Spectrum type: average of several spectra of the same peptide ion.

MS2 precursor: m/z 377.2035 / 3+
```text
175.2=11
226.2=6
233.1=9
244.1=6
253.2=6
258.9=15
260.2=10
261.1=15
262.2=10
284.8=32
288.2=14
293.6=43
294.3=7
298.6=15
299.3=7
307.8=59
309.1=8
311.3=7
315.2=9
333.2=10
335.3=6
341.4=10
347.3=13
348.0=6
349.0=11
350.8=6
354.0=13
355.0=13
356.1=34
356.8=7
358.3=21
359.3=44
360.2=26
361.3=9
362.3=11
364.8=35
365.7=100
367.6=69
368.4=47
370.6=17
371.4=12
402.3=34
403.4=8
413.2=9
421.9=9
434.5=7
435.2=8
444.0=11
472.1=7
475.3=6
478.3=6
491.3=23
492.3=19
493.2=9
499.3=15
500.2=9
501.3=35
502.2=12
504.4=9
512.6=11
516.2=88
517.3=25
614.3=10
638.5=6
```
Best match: DKQELNNIR
Conf.: 60%
Runners-up: KDQELNNLR (25%)
More than one sequence is compatible with the scan.
Peaks accounted for, assuming the first: y1 175.2; y2 288.2; y3 402.3; y4 516.2; y4^2+ 258.9; y5^2+ 315.2; y7^2+ 444.0; b2 244.1; b4 501.3; b5 614.3; b5^2+ 307.8; b6^2+ 364.8; b7^2+ 421.9; b8^2+ 478.3; b2-18 226.2; y3 isotope 403.4; b4 isotope 502.2; y4 isotope 517.3

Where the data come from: Material from Schizosaccharomyces pombe was analysed. Precursor fragmentation: CID. The fragment scans are low resolution (about ±0.5 m/z).